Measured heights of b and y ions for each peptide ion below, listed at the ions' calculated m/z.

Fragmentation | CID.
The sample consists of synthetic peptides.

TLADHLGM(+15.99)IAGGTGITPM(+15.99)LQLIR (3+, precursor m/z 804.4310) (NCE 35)
[288.203, 2] <y2>
[321.719, 8] <y5++>
[326.177, 1] <b6++>
[354.687, 19] <b7++>
[395.236, 1] <y6++>
[401.287, 8] <y3>
[443.763, 31] <y7++>
[484.747, 2] <b9++>
[494.286, 22] <y8++>
[520.266, 3] <b10++>
[529.346, 8] <y4>
[538.262, 3] <b5>
[550.828, 10] <y9++>
[577.287, 2] <b12++>
[579.339, 12] <y10++>
[627.811, 10] <b13++>
[629.863, 7] <y11++>
[642.430, 11] <y5>
[651.346, 4] <b6>
[656.322, 28] <b14++>
[658.374, 10] <y12++>
[686.884, 8] <y13++>
[708.367, 4] <b7>
[712.864, 55] <b15++>
[722.403, 6] <y14++>
[763.388, 100] <b16++>
[778.945, 3] <y15++>
[789.465, 13] <y6>
[811.914, 2] <b17++>
[852.463, 7] <y16++>
[855.403, 3] <b8>
[880.974, 2] <y17++>
[885.432, 2] <b18++>
[886.518, 100] <y7>
[937.516, 2] <y18++>
[941.974, 4] <b19++>
[968.487, 12] <b9>
[987.566, 90] <y8>
[1006.045, 20] <y19++>
[1039.524, 14] <b10>
[1062.545, 7] <b21++>
[1063.558, 7] <y20++>
[1096.546, 7] <b11>
[1099.077, 3] <y21++>
[1100.650, 18] <y9>
[1119.087, 30] <b22++>
[1153.567, 4] <b12>
[1157.671, 16] <y10>
[1254.615, 8] <b13>
[1258.719, 1] <y11>
[1311.636, 2] <b14>
[1315.740, 1] <y12>
[1372.762, 2] <y13>
[1424.720, 6] <b15>
[1525.768, 3] <b16>

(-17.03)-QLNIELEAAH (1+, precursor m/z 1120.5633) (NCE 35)
[339.166, 46] <b3>
[427.194, 9] <y4>
[452.250, 62] <b4>
[540.278, 12] <y5>
[581.293, 100] <b5>
[669.320, 8] <y6>
[694.377, 50] <b6>
[823.420, 48] <b7>
[894.457, 29] <b8>
[896.447, 9] <y8>
[965.494, 5] <b9>
[1009.531, 1] <y9>

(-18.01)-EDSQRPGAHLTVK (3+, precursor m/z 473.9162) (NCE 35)
[147.113, 16] <y1>
[227.066, 10] <b2>
[246.181, 9] <y2>
[299.190, 40] <y5++>
[314.098, 8] <b3>
[334.708, 10] <y6++>
[347.229, 23] <y3>
[348.159, 6] <b6++>
[363.219, 4] <y7++>
[376.670, 15] <b7++>
[412.188, 65] <b8++>
[442.157, 23] <b4>
[460.313, 54] <y4>
[480.718, 45] <b9++>
[489.796, 89] <y9++>
[537.260, 45] <b10++>
[553.825, 21] <y10++>
[587.784, 100] <b11++>
[597.372, 47] <y5>
[598.258, 64] <b5>
[637.318, 64] <b12++>
[654.855, 6] <y12++>
[668.409, 10] <y6>
[725.430, 6] <y7>
[752.332, 14] <b7>
[822.483, 12] <y8>
[823.369, 47] <b8>
[960.428, 9] <b9>

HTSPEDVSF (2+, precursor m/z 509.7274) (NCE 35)
[166.086, 26] <y1>
[253.118, 68] <y2>
[326.146, 1] <b3>
[334.138, 1] <b6++>
[352.187, 3] <y3>
[383.672, 16] <b7++>
[427.188, 65] <b8++>
[467.214, 2] <y4>
[552.241, 2] <b5>
[667.268, 8] <b6>
[693.309, 1] <y6>
[766.337, 100] <b7>
[853.369, 55] <b8>

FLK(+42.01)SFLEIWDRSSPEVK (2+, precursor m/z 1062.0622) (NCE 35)
[431.265, 16] <b3>
[459.238, 4] <y8++>
[472.277, 28] <y4>
[518.297, 8] <b4>
[559.309, 9] <y5>
[603.832, 2] <b9++>
[608.820, 3] <y10++>
[646.341, 7] <y6>
[661.345, 1] <b10++>
[665.366, 5] <b5>
[673.341, 5] <y11++>
[729.883, 4] <y12++>
[739.396, 1] <b11++>
[778.450, 6] <b6>
[802.442, 100] <y7>
[803.417, 22] <y13++>
[826.428, 1] <b13++>
[846.933, 14] <y14++>
[874.954, 4] <b14++>
[907.492, 17] <b7>
[917.469, 25] <y8>
[931.986, 36] <y15++>
[939.475, 6] <b15++>
[988.528, 17] <y16++>
[989.009, 4] <b16++>
[1020.576, 24] <b8>
[1103.548, 56] <y9>
[1206.656, 8] <b9>
[1216.632, 42] <y10>
[1321.683, 20] <b10>
[1345.675, 40] <y11>
[1458.759, 32] <y12>
[1477.784, 14] <b11>
[1564.816, 17] <b12>
[1605.827, 15] <y13>
[1651.848, 67] <b13>
[1692.859, 21] <y14>
[1862.965, 1] <y15>
[1877.943, 30] <b15>
[1977.012, 8] <b16>